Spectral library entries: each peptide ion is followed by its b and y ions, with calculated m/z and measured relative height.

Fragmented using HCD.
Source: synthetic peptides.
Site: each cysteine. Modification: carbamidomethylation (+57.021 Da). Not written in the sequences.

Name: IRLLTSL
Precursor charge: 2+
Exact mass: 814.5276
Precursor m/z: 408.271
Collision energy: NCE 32
#Mass,Relative,annotation
702.451,80,y(6)
684.440,520,b(6)
597.408,450,b(5)
496.361,620,b(4)
383.277,270,b(3)
299.208,30,b(5)²⁺
270.192,290,b(2)
219.134,710,y(2)
132.102,1000,y(1)

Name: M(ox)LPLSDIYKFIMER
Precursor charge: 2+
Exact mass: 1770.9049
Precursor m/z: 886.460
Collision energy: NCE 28
#Mass,Relative,annotation
1511.793,310,y(12)
1414.740,30,y(11)
1337.717,30,b(11)
1301.656,90,y(10)
1214.624,50,y(9)
1099.597,40,y(8)
1077.565,20,b(9)
986.513,80,y(7)
823.449,50,y(6)
812.942,20,y(13)²⁺
786.407,20,b(7)
756.400,1000,y(12)²⁺
707.874,20,y(11)²⁺
695.354,60,y(5)
673.323,30,b(6)
651.332,30,y(10)²⁺
471.264,20,b(4)
435.202,20,y(3)
261.127,70,b(2)
175.119,20,y(1)

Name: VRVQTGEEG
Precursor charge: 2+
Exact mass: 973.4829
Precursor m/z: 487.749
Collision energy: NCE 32
#Mass,Relative,annotation
875.422,30,y(8)
770.416,1000,b(7)
641.373,390,b(6)
584.352,210,b(5)
492.194,20,y(5)
483.304,310,b(4)
355.245,60,b(3)
321.190,40,b(6)²⁺
292.679,20,b(5)²⁺
256.177,100,b(2)
242.156,20,b(4)²⁺
205.082,90,y(2)

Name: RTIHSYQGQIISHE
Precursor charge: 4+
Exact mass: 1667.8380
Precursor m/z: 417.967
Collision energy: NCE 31
#Mass,Relative,annotation
1071.533,30,b(9)
943.474,90,b(8)
911.458,40,y(8)
758.394,240,b(6)
598.320,290,y(5)
595.331,190,b(5)
536.270,440,b(9)²⁺
508.299,330,b(4)
485.235,690,y(4)
472.241,650,b(8)²⁺
456.233,70,y(8)²⁺
443.730,680,b(7)²⁺
379.701,310,b(6)²⁺
372.151,1000,y(3)
371.240,120,b(3)
298.169,280,b(5)²⁺
285.119,670,y(2)
254.653,150,b(4)²⁺
148.060,240,y(1)

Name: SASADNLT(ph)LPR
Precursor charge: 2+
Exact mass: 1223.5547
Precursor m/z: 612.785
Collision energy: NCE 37
#Mass,Relative,annotation
908.424,140,y(7)
385.256,310,y(3)
272.172,1000,y(2)
246.108,150,b(3)
175.119,870,y(1)
159.076,890,b(2)

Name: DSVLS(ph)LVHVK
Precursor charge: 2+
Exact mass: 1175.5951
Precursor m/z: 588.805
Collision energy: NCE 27
#Mass,Relative,annotation
1030.497,160,b(9)
974.543,160,y(8)
931.428,130,b(8)
875.475,720,y(7)
762.391,1000,y(6)
595.393,250,y(5)
531.291,390,y(9)²⁺
487.775,450,y(8)²⁺
482.309,550,y(4)
438.241,180,y(7)²⁺
415.219,190,b(4)
383.240,580,y(3)
302.135,690,b(3)
246.181,310,y(2)
203.066,420,b(2)
147.113,340,y(1)

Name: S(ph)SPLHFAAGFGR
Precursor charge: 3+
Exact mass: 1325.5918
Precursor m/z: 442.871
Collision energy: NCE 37
#Mass,Relative,annotation
975.516,60,y(9)
862.432,260,y(8)
725.373,930,y(7)
602.233,30,b(5)
580.304,20,y(11)²⁺
578.305,1000,y(6)
507.267,890,y(5)
488.262,40,y(9)²⁺
436.230,710,y(4)
431.720,220,y(8)²⁺
379.209,170,y(3)
363.190,20,y(7)²⁺
255.038,80,b(2)
232.140,180,y(2)
175.119,250,y(1)

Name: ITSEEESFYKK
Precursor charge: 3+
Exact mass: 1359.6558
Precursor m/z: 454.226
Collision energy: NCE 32
#Mass,Relative,annotation
1146.531,150,y(9)
1059.499,470,y(8)
930.457,1000,y(7)
801.414,600,y(6)
672.372,660,y(5)
624.293,430,y(10)²⁺
607.782,20,b(10)²⁺
585.340,290,y(4)
573.769,670,y(9)²⁺
560.256,20,b(5)
530.253,150,y(8)²⁺
465.732,110,y(7)²⁺
438.271,490,y(3)
431.214,30,b(4)
401.211,30,y(6)²⁺
336.689,60,y(5)²⁺
293.173,100,y(4)²⁺
275.208,470,y(2)
215.139,360,b(2)
147.113,480,y(1)

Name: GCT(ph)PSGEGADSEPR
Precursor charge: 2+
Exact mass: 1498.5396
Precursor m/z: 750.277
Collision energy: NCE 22
#Mass,Relative,annotation
1228.382,220,b(12)
1101.481,1000,y(11)
1012.308,120,b(10)
1004.428,60,y(10)
917.396,260,y(9)
897.281,60,b(9)
860.374,190,y(8)
769.222,160,b(7)
731.332,490,y(7)
641.751,180,y(12)²⁺
603.273,150,y(5)
583.158,110,b(5)
551.244,160,y(11)²⁺
488.246,170,y(4)
401.214,70,y(3)
399.073,670,b(3)
272.172,370,y(2)
218.059,230,b(2)

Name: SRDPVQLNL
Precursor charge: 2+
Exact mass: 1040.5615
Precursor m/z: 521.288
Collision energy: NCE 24
#Mass,Relative,annotation
910.474,240,b(8)
798.436,30,y(7)
796.431,930,b(7)
683.347,1000,b(6)
555.289,550,b(5)
487.287,100,y(4)
455.741,380,b(8)²⁺
398.719,400,b(7)²⁺
359.229,220,y(3)
359.167,60,b(3)
342.177,330,b(6)²⁺
278.148,30,b(5)²⁺
246.145,550,y(2)
244.140,50,b(2)
132.102,220,y(1)

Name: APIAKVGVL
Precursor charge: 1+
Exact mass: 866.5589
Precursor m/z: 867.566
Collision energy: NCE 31
#Mass,Relative,annotation
796.529,30,y(8)
736.472,570,b(8)
637.403,340,b(7)
586.392,190,y(6)
580.382,1000,b(6)
515.355,240,y(5)
481.313,610,b(5)
353.218,680,b(4)
282.181,650,b(3)
169.097,190,b(2)

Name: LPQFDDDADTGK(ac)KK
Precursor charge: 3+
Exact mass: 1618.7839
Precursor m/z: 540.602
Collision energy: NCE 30
#Mass,Relative,annotation
1281.596,86,y(11)
1134.527,143,y(10)
1019.500,86,y(9)
1017.416,86,b(9)
904.473,86,y(8)
831.352,200,b(7)
789.446,114,y(7)
753.857,514,y(13)²⁺
718.409,314,y(6)
716.325,29,b(6)
705.331,371,y(12)²⁺
641.302,1000,y(11)²⁺
603.382,371,y(5)
567.767,486,y(10)²⁺
510.254,200,y(9)²⁺
502.335,286,y(4)
452.740,171,y(8)²⁺
395.227,400,y(7)²⁺
359.708,114,y(6)²⁺
339.203,86,b(3)
302.195,714,y(5)²⁺
275.208,57,y(2)
211.144,200,b(2)
147.113,171,y(1)